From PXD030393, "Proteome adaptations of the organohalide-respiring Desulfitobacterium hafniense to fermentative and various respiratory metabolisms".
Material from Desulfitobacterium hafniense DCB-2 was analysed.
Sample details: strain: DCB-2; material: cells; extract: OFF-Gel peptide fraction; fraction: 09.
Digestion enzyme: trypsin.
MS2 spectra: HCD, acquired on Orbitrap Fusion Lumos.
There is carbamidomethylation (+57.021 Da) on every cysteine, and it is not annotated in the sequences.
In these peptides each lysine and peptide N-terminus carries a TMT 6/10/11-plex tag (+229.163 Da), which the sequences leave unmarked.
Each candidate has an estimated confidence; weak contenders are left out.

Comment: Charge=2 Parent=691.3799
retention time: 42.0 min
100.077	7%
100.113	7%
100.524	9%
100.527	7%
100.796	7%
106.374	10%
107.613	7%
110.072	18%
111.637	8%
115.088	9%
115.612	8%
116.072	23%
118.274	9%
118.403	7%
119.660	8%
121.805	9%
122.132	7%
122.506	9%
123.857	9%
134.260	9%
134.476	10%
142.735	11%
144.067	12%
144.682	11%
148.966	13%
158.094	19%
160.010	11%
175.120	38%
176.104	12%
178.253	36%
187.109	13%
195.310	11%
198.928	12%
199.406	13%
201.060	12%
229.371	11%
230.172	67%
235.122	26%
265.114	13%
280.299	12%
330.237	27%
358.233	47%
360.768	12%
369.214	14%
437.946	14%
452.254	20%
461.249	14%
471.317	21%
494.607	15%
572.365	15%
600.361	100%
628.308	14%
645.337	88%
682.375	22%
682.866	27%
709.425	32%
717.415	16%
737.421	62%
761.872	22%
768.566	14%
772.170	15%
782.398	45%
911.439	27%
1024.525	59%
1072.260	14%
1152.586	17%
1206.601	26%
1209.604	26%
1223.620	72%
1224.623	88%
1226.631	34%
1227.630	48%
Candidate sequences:
1. QLEHPSQSAR, probability 0.99
Calculated monoisotopic mass: 1380.7313 Da
Matched intensity: 49%
Bond coverage: 6 of 9
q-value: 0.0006
Protein match: Ferredoxin (Dhaf_2795, B8FXA0)
Position in protein: 471-480
Neutral mass: 1380.745 Da
Termini: one end was not made by the enzyme
Stretches of unproven order: P5-S6, Q7-A9
What each peak is: 175.120 [y1+ +R] | 461.249 [y4+ +QSA] | 645.337 [y6+ +PS] | 782.398 [y7+ +H] | 911.439 [y8+ +E] | 1024.525 [y9+ +L] | 358.233 [b1+ +Q] | 471.317 [b2+ +L] | 600.361 [b3+ +E] | 737.421 [b4+ +H] | 158.094 [y1-NH3+] | 628.308 [y6-NH3+] | 452.254 [b6-H2O++] | 330.237 [a1+] | 572.365 [a3+] | 709.425 [a4+] | 682.375 [p-H2O++] | 682.866 [p-NH3++] | 235.122 [internal HP] | 110.072 [imm(H)] | 230.172 [tag ion]